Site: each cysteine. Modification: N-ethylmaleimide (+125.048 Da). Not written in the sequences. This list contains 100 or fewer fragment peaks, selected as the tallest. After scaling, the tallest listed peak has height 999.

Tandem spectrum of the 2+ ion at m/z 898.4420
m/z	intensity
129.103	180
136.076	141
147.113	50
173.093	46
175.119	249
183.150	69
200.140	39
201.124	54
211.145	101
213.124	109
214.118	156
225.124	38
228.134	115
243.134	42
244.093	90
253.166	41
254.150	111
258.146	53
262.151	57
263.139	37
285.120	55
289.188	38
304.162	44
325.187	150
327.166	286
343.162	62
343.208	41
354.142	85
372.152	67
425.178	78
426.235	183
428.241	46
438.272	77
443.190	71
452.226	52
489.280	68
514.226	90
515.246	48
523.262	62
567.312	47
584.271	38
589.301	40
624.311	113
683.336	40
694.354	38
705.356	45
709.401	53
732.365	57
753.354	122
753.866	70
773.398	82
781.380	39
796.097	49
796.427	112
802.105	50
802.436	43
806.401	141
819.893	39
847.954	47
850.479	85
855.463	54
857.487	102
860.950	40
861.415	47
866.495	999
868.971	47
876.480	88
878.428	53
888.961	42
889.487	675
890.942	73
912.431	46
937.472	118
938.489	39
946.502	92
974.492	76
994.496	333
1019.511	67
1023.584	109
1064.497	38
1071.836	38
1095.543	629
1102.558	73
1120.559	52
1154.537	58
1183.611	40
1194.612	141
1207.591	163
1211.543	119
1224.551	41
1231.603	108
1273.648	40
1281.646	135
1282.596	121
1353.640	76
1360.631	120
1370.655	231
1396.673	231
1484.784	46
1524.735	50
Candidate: (+42.01)-AVNVYSTNVTSENLSR (99%)
Modifications: acetylation on the N-terminus | Precursor error: -3.0 ppm | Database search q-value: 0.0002 | Neutral mass: 1794.869 Da | Stretches of unproven order: A1-V2, N8-V9, S11-E12, N13-L14
Peak annotations: 136.076 -> Y immonium | 175.119 -> y1 | 213.124 -> b2 | 262.151 -> y2 | 327.166 -> b3 | 426.235 -> b4 | 489.280 -> y4 | 589.301 -> b5 | 705.356 -> y6 | 806.401 -> y7 | 1019.511 -> y9 | 1102.558 -> y10-H2O | 1120.559 -> y10 | 1207.591 -> y11 | 1353.640 -> y12-NH3 | 1370.655 -> y12

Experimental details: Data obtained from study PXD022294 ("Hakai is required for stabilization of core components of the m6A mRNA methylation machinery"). Organism of origin: Drosophila melanogaster. Sample conditions: strain: S2R+; material: cells; genotype: control knockdown (lacZ dsRNA). The digestion used trypsin. Fragmentation by HCD; spectra measured on Q Exactive Plus.